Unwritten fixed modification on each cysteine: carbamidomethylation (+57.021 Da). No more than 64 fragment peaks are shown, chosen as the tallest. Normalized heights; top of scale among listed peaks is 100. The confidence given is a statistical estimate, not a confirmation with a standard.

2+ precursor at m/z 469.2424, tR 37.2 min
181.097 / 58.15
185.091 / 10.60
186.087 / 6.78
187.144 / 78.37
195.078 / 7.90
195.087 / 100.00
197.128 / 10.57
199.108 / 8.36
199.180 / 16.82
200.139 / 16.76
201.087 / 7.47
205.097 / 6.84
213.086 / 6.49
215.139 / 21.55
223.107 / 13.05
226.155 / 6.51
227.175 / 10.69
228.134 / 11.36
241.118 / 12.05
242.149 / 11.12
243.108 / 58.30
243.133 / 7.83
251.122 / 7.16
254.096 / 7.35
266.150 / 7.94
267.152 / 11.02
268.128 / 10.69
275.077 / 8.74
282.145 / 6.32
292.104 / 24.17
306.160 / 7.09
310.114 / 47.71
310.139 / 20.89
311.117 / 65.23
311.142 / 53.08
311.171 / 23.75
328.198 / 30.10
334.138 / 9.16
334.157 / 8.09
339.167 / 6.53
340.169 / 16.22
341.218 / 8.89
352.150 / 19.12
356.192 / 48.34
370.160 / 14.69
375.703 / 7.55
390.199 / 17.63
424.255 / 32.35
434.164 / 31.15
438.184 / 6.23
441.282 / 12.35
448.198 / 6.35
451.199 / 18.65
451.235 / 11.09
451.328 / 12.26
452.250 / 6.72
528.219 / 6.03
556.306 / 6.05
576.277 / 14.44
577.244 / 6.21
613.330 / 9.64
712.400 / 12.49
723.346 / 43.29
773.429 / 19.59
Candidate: TLFWNEK
Assignment confidence: 80%
Peak identities: 187.144 is a2, 723.346 is y5, 215.139 is b2, 390.199 is y3, 576.277 is y4, 197.128 is b2-H2O

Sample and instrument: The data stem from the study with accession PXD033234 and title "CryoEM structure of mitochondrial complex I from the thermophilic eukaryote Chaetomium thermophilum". The sample was sourced from Thermochaetoides thermophila. Sample details: material: purified mitochondrial complex I. Protein digestion was performed with trypsin. Instrument = Orbitrap Fusion Lumos; fragmentation = HCD.